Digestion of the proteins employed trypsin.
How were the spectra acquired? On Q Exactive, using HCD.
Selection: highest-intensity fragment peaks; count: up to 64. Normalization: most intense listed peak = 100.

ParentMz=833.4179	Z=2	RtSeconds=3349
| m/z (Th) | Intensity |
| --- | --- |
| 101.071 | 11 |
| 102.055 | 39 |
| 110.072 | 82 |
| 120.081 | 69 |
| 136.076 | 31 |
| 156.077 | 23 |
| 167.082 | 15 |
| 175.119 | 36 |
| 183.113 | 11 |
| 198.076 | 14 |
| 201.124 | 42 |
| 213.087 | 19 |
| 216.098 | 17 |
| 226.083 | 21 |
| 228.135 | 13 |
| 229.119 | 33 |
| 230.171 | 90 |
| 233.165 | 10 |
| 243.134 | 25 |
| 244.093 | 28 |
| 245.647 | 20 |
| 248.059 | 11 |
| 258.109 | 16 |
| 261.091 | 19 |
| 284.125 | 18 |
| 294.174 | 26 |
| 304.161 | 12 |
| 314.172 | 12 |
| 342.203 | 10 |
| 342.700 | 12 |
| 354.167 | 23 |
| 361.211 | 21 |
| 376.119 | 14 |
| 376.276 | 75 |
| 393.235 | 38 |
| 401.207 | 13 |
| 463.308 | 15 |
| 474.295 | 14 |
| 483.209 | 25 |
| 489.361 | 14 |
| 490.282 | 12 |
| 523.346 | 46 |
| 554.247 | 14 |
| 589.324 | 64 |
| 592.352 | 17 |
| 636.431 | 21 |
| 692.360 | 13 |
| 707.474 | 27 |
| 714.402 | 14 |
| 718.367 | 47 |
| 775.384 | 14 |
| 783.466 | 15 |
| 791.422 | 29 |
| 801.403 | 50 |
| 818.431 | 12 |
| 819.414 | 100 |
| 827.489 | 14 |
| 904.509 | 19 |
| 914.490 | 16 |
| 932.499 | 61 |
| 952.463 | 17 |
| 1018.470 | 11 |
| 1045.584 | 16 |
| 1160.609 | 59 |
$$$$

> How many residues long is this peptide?
12 residues.

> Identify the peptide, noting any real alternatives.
{"[TMT6plex]-MLDQ[Deamidated]TLLDLNEM": "very strong"}

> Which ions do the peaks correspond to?
b1: 361.211
b2: 474.295
b3: 589.324
b4: 718.367
b5: 819.414
b6: 932.499
b7: 1045.584
b8: 1160.609
y2-18: 261.091
y3-17: 376.119
b5-18: 801.403
b6-18: 914.490
a5: 791.422
a6: 904.509
int LLD: 342.203
E immonium: 102.055
tag ion: 230.171

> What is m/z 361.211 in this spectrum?
That's b1 at m/z 361.211, in other words the first residue (M), charge 1+.